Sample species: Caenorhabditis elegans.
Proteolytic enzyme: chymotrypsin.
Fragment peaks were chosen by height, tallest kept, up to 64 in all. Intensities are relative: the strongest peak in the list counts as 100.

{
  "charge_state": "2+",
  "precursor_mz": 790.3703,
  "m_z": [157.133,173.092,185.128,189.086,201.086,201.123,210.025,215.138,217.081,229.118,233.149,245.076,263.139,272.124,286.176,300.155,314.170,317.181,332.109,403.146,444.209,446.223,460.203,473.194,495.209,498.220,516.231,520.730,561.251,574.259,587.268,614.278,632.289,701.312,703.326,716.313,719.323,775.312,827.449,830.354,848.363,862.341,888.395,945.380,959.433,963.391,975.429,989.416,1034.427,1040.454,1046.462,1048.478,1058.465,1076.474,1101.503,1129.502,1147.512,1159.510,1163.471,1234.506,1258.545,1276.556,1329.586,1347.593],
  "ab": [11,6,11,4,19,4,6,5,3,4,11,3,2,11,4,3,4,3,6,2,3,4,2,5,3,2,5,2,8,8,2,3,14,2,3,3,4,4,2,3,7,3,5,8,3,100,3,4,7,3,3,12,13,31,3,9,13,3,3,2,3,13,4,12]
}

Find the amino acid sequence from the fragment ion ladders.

The uncharged mass of the precursor at m/z 790.3703 (2+) is 1578.726 Da.

The b-ion series, read from the N-terminus, with a start of 1.007 (one proton):
b2 189.086: +188.079 = possibly G + M, or S + T
b3 317.181: +128.095 = K
b4 446.223: +129.042 = E
b5 561.251: +115.028 = D
b6 632.289: +71.038 = A
b7 719.323: +87.034 = S
b8 848.363: +129.040 = E
b9 963.391: +115.028 = D
b10 1076.474: +113.083 = L/I
b11 1147.512: +71.038 = A
b12 1276.556: +129.044 = E
b13 1347.593: +71.037 = A
Mass difference, last b ion to MH+ minus H2O: 214.13 = possibly L/I + T

These steps get as far as [188.079]KEDASEDLAEA[214.13], leaving the gaps open. L is written for L/I.

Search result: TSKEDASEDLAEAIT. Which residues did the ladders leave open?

- TS: calculated 188.080, observed 188.079
- IT: calculated 214.132, observed 214.13
Whole peptide: calculated 1578.726 Da, measured 1578.726.

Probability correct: 99%
Interpreted peaks: 157.133 is LA-CO internal | 173.092 is AE-CO internal | 185.128 is LA internal | 189.086 is b2 | 201.086 is AE internal | 201.123 is DL-CO internal | 215.138 is y2-H2O | 217.081 is SE internal | 229.118 is DL internal | 233.149 is y2 | 245.076 is ED internal | 272.124 is AEA internal | 286.176 is y3-H2O | 300.155 is b3-NH3 | 314.170 is LAE internal | 317.181 is b3 | 332.109 is SED internal | 403.146 is EDAS internal | 444.209 is KEDA internal | 446.223 is b4 | 460.203 is SKED internal | 473.194 is b9-H2O 2+ | 561.251 is b5 | 574.259 is b11 2+ | 614.278 is b6-H2O | 632.289 is b6 | 701.312 is b7-H2O | 719.323 is b7 | 830.354 is b8-H2O | 848.363 is b8 | 945.380 is b9-H2O | 963.391 is b9 | 1048.478 is a10 | 1058.465 is b10-H2O | 1076.474 is b10 | 1129.502 is b11-H2O | 1147.512 is b11 | 1258.545 is b12-H2O | 1276.556 is b12 | 1329.586 is b13-H2O | 1347.593 is b13